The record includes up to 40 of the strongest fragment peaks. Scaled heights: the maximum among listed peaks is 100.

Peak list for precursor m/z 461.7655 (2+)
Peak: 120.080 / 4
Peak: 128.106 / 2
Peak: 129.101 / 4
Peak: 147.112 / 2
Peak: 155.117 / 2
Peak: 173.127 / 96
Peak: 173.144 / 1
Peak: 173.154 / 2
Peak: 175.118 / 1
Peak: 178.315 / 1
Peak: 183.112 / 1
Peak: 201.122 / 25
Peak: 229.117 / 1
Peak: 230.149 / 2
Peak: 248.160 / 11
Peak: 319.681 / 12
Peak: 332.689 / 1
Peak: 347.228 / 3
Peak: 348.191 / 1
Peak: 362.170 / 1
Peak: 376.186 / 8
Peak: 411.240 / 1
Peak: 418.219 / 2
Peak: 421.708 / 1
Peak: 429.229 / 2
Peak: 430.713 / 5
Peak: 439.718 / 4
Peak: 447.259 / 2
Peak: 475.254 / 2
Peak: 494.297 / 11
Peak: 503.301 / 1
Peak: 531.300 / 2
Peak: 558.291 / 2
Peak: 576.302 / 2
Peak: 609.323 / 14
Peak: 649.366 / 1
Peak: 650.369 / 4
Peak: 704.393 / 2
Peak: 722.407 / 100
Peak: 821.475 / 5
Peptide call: TVLDFVTK
Confidence: confident
Alternatives: none found
Calculated mass: 921.5171 Da
Source protein: PHD-type domain-containing protein (AAT19DRAFT_13157, A0A2T0ADP8)
Residues: 568-575
Residues whose order the peaks leave open: none
Explained peaks: 722.407 y6; 173.127 a2; 201.122 b2; 609.323 y5; 494.297 y4; 248.160 y2; 376.186 int LDF; 821.475 y7; 120.080 F immonium; 129.101 y1-H2O; 347.228 y3; 475.254 int VLDF; 576.302 b5; 147.112 y1; 704.393 y6-H2O; 429.229 b4; 230.149 y2-H2O; 558.291 b5-H2O; 362.170 int DFV; 229.117 int LD; 348.191 int FVT; 411.240 y7^2; 183.112 b2-H2O

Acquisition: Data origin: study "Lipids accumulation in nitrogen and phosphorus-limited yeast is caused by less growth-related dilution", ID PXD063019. Species in the dataset: Yarrowia lipolytica and Rhodotorula toruloides. Peptides were generated by digestion with trypsin. Ions fragmented via HCD.